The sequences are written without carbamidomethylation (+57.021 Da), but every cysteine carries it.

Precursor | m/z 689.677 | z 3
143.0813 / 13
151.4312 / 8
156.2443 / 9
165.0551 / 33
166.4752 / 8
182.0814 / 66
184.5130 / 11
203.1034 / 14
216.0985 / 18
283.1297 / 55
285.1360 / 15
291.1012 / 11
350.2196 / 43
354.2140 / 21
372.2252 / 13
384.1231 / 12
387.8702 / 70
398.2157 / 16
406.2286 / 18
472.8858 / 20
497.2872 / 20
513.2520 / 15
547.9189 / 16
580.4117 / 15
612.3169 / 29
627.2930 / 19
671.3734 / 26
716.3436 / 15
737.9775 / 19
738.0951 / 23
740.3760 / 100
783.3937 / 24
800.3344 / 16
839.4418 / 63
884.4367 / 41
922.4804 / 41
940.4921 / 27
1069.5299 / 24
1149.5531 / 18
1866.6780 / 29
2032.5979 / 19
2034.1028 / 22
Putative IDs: {"VLHFDQVTENTTEKAATY": 0.99}
Mods: none | Elemental formula: C91H139N23O32 | Share of listed intensity explained: 55% | Backbone bonds with an ion: 11 of 17 | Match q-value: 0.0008 | Peptide ends: one end was not made by the enzyme | Order not shown by the fragments: V1-H3, T12-A16
Explained peaks: [(182.08, "y1"), (283.13, "y2"), (783.39, "y7"), (884.44, "y8"), (350.22, "b3"), (497.29, "b4"), (612.32, "b5"), (740.38, "b6"), (839.44, "b7"), (940.49, "b8"), (1069.53, "b9"), (922.48, "b8-H2O"), (143.08, "internal AA"), (203.10, "internal TT"), (216.10, "internal NT"), (285.14, "internal HF"), (372.23, "internal KAAT")]

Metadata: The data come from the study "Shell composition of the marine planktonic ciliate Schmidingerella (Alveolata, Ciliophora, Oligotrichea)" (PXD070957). Recorded for this sample: organism: Schmidingerella; strain: SPMC 176; material: shells; medium: artificial seawater with f/2 medium, fed Heterocapsa triquetra and Isochrysis galbana; extract: proteinase K then trypsin digest. Proteins were cut into peptides with trypsin. Instrument: Q Exactive, HCD.